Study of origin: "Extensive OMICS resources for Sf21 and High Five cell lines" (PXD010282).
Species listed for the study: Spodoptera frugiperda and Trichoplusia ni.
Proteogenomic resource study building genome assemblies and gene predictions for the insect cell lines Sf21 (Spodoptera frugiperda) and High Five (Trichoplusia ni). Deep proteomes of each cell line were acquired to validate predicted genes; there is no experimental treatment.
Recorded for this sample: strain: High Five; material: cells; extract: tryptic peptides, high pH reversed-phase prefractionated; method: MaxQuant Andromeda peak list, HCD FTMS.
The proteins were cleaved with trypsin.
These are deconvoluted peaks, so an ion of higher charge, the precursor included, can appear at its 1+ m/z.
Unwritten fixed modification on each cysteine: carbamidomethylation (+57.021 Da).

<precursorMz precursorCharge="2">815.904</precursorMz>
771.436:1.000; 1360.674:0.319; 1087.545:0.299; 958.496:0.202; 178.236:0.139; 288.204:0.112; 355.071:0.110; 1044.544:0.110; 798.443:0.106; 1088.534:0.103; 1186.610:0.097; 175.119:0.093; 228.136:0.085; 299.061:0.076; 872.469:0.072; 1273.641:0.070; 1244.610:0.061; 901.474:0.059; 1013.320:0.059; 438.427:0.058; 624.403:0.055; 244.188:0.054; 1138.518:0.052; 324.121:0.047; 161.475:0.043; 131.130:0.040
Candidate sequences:
1. AAQSSVEGLNQEIER (prob. 99%)
Modifications: none; Calculated mass: 1629.7958 Da; Cleavages seen: 7 of 14; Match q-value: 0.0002; Taxon: Trichoplusia ni
Fragment annotation: 175.119 = y1, 901.474 = y7, 958.496 = y8, 1087.545 = y9, 1186.610 = y10, 1273.641 = y11, 1360.674 = y12